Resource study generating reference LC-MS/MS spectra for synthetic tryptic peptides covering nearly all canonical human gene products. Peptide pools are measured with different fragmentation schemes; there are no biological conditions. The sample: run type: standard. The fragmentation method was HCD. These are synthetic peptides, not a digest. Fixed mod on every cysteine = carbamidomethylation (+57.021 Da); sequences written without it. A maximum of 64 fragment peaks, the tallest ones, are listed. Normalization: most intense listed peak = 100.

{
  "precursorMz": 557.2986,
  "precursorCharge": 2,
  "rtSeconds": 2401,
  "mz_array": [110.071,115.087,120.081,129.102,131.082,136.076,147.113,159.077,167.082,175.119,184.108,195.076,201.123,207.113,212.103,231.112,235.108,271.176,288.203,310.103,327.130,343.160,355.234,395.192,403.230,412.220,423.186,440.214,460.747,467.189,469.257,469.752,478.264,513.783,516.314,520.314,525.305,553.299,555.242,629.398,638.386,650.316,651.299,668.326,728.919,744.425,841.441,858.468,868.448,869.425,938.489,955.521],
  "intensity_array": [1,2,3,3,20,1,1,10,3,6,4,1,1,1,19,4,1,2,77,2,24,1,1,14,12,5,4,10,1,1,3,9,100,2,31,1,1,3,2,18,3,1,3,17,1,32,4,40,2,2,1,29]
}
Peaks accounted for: [(175.12, "y1 +R"), (288.20, "y2 +L"), (403.23, "y3 +D"), (516.31, "y4 +L"), (629.40, "y5 +I"), (744.43, "y6 +D"), (858.47, "y7 +N"), (955.52, "y8 +P"), (478.26, "y8++"), (513.78, "y9++ +A"), (159.08, "b2 +SA"), (271.18, "y2-NH3"), (841.44, "y7-NH3"), (938.49, "y8-NH3"), (469.26, "y8-H2O++"), (469.75, "y8-NH3++"), (467.19, "b5-H2O"), (131.08, "a2"), (184.11, "internal PN-CO"), (212.10, "internal PN"), (327.13, "internal PND"), (343.16, "internal NDI"), (440.21, "internal PNDI"), (553.30, "internal PNDIL"), (668.33, "internal PNDILD")]
Best hit: SAPNDILDLR
Confidence in the match: high
Other contenders: -
Modifications: none
Chemical formula: C47H80N14O17
Calculated monoisotopic mass: 1112.5826 Da
Error: +0.1 ppm
Explained intensity: 88%
Residues the ladder does not order: none